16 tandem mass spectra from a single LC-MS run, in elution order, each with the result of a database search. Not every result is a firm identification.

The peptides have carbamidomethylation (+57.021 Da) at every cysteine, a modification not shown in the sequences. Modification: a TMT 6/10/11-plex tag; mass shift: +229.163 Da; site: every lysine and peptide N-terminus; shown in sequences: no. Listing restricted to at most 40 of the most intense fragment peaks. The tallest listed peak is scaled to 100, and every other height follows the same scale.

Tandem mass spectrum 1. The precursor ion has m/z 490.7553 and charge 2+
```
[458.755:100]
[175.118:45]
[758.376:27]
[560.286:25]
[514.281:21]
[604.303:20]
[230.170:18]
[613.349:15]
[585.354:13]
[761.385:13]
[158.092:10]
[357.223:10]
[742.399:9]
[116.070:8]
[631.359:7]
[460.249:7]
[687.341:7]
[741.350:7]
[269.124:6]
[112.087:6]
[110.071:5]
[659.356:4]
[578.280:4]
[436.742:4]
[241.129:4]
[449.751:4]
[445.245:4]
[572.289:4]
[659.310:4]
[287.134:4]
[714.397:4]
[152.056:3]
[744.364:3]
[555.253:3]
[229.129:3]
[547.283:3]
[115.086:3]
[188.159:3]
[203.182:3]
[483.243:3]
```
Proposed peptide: M[Oxidation]GSGVER (90%)
Modifications: oxidation on M1; Elemental formula: C36[13C]4H70N11[15N]O14S; Calculated mass: 979.4960 Da; Error: +0.1 ppm; Explained intensity: 57%
Annotation: {"175.118": "y1", "460.249": "y4", "547.283": "y5", "604.303": "y6", "578.280": "b4", "158.092": "y1-17", "287.134": "y2-17", "514.281": "b4-64", "613.349": "b5-64", "458.755": "parent-64(2+)", "112.087": "imm(R-17)", "230.170": "cleaved tag"}

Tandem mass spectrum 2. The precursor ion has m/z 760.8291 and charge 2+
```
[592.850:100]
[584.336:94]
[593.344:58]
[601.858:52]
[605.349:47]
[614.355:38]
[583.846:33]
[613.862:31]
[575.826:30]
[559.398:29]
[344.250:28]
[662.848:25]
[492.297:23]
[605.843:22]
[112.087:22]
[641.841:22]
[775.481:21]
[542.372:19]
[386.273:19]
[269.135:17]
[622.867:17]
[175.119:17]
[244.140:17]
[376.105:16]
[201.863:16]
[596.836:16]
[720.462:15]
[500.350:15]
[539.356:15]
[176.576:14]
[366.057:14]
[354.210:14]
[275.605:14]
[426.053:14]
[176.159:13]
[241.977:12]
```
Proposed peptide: no confident match

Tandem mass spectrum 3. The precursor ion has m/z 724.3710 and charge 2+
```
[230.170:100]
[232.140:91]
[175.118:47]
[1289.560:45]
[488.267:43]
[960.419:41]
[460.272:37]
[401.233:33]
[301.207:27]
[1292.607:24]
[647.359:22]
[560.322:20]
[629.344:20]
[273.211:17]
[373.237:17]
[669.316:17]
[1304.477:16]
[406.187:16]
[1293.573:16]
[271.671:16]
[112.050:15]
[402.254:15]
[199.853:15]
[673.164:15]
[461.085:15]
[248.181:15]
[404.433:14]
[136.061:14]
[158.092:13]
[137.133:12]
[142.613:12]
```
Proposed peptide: ATASSPTQQDGR (90%)
Modifications: only the fixed ones; Elemental formula: C55[13C]4H99N18[15N]O23; Calculated mass: 1446.7266 Da; Error: +0.6 ppm; Explained intensity: 45%
Annotation: {"175.118": "y1", "232.140": "y2", "301.207": "b1", "402.254": "b2", "560.322": "b4", "647.359": "b5", "158.092": "y1-17", "629.344": "b5-18", "273.211": "a1", "230.170": "cleaved tag"}

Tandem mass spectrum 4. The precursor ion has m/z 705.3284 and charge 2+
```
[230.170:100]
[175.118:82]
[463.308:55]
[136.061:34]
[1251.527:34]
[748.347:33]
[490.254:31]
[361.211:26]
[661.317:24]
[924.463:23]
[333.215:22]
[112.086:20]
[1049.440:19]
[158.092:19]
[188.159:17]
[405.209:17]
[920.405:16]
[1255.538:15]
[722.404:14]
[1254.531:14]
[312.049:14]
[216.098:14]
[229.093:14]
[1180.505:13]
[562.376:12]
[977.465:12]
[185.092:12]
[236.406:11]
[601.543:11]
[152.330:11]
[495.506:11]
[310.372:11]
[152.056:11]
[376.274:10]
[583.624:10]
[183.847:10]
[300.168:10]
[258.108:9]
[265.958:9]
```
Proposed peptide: MEGNSQETER (80%); else none of these (20%)
Annotation: {"175.118": "y1", "405.209": "y3", "920.405": "y8", "1049.440": "y9", "361.211": "b1", "490.254": "b2", "661.317": "b4", "748.347": "b5", "158.092": "y1-17", "333.215": "a1", "112.086": "imm(R-17)", "230.170": "cleaved tag"}

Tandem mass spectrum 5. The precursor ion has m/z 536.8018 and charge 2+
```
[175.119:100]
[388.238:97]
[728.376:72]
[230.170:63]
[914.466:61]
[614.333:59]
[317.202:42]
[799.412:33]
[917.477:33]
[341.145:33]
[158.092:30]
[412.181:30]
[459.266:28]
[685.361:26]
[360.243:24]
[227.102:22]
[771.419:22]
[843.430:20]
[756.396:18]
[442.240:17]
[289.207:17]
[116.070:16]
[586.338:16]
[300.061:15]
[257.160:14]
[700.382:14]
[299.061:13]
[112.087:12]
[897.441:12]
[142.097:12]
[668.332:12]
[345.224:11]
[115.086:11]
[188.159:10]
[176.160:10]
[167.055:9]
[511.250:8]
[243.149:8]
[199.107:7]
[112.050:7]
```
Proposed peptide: ASPEAAAAR (85%); else SAPEAAAAR (5%)
Modifications: only the fixed ones; Elemental formula: C42[13C]4H78N13[15N]O15; Calculated mass: 1071.5876 Da; Error: +1.4 ppm; Explained intensity: 44%
Annotation (first sequence): {"175.119": "y1", "459.266": "y5", "388.238": "b2", "614.333": "b4", "158.092": "y1-17", "442.240": "y5-17", "668.332": "y7-17", "360.243": "a2", "586.338": "a4", "511.250": "internal-PEAAAA", "112.087": "imm(R-17)", "230.170": "cleaved tag"}

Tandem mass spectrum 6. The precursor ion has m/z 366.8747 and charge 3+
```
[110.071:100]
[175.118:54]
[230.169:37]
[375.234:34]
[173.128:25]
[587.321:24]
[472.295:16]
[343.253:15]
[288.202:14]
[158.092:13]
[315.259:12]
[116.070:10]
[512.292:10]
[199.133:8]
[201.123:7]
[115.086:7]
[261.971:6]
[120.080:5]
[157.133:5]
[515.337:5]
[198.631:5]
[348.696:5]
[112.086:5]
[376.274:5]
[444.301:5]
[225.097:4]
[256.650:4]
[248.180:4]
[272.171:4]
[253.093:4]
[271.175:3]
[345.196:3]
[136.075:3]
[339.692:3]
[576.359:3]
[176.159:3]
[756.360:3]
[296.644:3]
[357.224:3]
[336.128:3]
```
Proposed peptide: LEDHSIR (60%); else IEDHSIR (30%)
Annotation (first sequence): {"175.118": "y1", "288.202": "y2", "375.234": "y3", "512.292": "y4", "256.650": "y4(2+)", "756.360": "y6", "343.253": "b1", "472.295": "b2", "587.321": "b3", "158.092": "y1-17", "271.175": "y2-17", "357.224": "y3-18", "315.259": "a1", "444.301": "a2", "173.128": "internal-SI-28", "201.123": "internal-SI", "225.097": "internal-HS", "253.093": "internal-DH", "110.071": "imm(H)", "112.086": "imm(R-17)", "230.169": "cleaved tag"}

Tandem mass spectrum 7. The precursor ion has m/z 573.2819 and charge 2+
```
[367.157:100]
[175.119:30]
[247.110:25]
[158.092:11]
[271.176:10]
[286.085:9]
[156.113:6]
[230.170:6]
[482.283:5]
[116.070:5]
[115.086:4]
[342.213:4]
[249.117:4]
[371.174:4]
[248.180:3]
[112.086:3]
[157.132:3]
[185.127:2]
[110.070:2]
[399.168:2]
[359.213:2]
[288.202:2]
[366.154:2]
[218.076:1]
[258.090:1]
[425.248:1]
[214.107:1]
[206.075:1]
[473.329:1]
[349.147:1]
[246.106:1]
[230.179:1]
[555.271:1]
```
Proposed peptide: unidentified

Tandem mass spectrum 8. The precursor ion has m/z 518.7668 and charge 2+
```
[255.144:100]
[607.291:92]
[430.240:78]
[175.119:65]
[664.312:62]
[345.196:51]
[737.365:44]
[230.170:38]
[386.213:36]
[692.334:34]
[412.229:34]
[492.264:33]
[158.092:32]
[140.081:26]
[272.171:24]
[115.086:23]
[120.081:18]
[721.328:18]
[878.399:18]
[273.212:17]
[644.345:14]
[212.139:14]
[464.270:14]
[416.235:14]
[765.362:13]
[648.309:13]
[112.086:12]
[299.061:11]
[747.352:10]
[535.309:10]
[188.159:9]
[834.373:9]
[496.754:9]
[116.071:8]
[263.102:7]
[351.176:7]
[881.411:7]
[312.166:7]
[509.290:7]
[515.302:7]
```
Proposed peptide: no reliable match

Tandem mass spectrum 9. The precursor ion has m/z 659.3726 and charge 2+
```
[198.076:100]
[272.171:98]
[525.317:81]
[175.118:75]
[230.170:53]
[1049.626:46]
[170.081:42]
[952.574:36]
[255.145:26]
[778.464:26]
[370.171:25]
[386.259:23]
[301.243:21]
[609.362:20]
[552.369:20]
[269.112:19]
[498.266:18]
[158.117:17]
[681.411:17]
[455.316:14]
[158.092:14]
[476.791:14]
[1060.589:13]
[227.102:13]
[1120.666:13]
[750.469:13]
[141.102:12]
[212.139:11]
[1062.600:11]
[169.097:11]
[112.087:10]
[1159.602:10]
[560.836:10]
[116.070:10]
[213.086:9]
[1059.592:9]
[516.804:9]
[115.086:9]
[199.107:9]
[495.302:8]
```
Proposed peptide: unassigned

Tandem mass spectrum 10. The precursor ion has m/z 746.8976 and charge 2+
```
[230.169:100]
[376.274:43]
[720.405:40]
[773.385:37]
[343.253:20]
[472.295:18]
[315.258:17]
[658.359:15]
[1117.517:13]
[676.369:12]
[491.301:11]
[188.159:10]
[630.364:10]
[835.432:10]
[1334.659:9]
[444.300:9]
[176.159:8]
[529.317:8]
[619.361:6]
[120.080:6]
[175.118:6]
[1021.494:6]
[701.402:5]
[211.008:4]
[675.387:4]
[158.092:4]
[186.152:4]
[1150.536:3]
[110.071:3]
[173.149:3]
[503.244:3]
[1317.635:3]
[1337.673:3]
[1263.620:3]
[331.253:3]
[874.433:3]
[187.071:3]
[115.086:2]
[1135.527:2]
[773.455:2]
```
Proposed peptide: LEDASNEEK (40%); else LEDASENEK (10%); else none of these (50%)
Annotation (first sequence): {"376.274": "y1", "835.432": "y5", "1021.494": "y7", "1150.536": "y8", "343.253": "b1", "472.295": "b2", "658.359": "b4", "1117.517": "b8", "315.258": "a1", "444.300": "a2", "630.364": "a4", "230.169": "cleaved tag"}

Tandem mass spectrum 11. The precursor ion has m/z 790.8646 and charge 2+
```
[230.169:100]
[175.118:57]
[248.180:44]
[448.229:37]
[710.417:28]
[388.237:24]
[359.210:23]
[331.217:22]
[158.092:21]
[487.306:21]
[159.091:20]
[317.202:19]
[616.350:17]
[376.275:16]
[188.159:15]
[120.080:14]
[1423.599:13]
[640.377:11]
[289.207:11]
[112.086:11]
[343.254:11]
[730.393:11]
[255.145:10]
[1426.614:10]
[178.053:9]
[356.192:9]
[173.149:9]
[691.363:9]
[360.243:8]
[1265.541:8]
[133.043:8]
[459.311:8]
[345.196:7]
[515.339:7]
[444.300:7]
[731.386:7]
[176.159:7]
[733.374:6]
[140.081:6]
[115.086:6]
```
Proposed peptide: SAVENCQDSWR (70%); else none of these (30%)
Annotation: {"175.118": "y1", "448.229": "y3", "317.202": "b1", "388.237": "b2", "487.306": "b3", "616.350": "b4", "730.393": "b5", "158.092": "y1-17", "289.207": "a1", "360.243": "a2", "459.311": "a3", "112.086": "imm(R-17)", "133.043": "imm(C(cam))", "159.091": "imm(W)", "230.169": "cleaved tag"}

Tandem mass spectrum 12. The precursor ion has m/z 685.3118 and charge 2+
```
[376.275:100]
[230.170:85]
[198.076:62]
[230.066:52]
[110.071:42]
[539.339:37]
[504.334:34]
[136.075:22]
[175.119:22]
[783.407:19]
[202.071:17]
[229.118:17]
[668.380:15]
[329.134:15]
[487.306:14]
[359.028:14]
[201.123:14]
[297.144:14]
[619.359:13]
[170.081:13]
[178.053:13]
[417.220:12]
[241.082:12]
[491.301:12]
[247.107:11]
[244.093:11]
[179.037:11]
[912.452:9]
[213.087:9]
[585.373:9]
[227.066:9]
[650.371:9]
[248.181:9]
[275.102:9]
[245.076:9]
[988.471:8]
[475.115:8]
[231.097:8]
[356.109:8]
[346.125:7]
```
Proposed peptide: unknown

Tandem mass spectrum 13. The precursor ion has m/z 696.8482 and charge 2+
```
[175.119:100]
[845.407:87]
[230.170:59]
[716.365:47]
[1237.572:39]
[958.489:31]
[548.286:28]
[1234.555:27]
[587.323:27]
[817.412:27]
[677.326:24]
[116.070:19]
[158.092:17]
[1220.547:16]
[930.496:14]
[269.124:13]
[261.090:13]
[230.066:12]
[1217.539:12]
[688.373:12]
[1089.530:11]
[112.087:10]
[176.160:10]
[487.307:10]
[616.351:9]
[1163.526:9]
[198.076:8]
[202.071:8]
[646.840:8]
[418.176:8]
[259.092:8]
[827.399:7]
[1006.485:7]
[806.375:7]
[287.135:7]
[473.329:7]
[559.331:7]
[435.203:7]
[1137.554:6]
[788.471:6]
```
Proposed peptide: no reliable match

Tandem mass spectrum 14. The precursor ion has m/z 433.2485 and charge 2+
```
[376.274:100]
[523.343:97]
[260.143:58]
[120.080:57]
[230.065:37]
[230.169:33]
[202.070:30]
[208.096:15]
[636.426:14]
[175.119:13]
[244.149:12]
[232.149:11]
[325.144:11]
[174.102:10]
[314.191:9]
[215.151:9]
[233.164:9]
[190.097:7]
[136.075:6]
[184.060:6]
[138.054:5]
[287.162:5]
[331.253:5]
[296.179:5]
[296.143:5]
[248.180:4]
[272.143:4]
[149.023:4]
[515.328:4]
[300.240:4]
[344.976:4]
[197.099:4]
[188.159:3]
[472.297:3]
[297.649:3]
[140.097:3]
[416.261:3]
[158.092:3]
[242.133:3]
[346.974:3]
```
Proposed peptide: no peptide assigned

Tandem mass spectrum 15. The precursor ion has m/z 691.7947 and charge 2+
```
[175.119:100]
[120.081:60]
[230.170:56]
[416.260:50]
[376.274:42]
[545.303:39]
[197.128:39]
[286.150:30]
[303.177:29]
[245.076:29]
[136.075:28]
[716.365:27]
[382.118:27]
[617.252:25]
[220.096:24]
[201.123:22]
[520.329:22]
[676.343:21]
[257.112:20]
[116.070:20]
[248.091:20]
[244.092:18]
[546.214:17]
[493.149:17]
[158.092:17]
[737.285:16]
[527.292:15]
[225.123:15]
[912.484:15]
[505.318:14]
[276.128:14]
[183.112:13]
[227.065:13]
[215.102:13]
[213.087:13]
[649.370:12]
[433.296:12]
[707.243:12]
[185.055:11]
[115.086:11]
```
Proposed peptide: unassigned

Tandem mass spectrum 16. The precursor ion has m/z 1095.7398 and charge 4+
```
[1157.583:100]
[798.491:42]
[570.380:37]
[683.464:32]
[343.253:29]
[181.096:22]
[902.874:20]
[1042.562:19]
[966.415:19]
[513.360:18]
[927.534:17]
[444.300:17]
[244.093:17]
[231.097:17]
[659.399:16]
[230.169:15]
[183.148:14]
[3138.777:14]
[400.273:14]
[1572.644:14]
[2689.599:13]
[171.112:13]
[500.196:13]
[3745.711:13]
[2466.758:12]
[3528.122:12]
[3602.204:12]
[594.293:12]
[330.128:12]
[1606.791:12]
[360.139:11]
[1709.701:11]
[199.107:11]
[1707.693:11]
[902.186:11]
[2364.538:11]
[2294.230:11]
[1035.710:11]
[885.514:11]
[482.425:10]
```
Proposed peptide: LGLGIDEDDPTADDTSAAVTEEMPPLEGDDDTSRMEEVD (90%)
Modifications: only the fixed ones; Elemental formula: C176[13C]4H284N43[15N]O78S2; Calculated mass: 4378.9155 Da; Error: +3.3 ppm; Explained intensity: 63%
Annotation: {"966.415": "y8", "1707.693": "y15", "902.874": "y16(2+)", "343.253": "b1", "400.273": "b2", "513.360": "b3", "570.380": "b4", "683.464": "b5", "798.491": "b6", "927.534": "b7", "1042.562": "b8", "1157.583": "b9", "171.112": "internal-GL", "181.096": "internal-PT-18", "199.107": "internal-PT", "231.097": "internal-TE", "360.139": "internal-TEE", "500.196": "internal-PTADD", "230.169": "cleaved tag"}

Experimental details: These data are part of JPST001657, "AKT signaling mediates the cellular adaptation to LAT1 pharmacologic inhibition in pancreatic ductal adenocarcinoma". Sample from Homo sapiens. Cell lysates digested, labelled with tandem mass tags, phosphopeptides enriched by immobilized metal affinity chromatography (stepwise elution fractions); LC-MS/MS on a Q Exactive with MS2-based TMT quantitation. Enzyme: trypsin. Acquisition instrument: Q Exactive.